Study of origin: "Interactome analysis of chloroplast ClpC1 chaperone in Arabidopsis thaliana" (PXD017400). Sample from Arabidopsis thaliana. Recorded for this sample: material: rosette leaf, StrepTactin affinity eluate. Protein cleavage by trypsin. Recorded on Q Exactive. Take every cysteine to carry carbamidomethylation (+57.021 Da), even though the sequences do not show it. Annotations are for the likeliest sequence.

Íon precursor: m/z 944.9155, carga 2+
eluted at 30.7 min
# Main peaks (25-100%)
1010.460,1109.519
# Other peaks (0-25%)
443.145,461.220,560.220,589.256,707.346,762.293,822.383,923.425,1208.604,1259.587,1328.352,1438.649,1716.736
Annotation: 707.346 = y6, 822.383 = y7, 923.425 = y8, 1010.460 = y9, 1109.519 = y10, 1208.604 = y11, 1438.649 = y13, 762.293 = b7-H2O
Possible peptides:
- GYTEDDVVSTDFVGDNR, probability 90%
Mods: none; Share of listed intensity explained: 78%; Specificity: one end was not made by the enzyme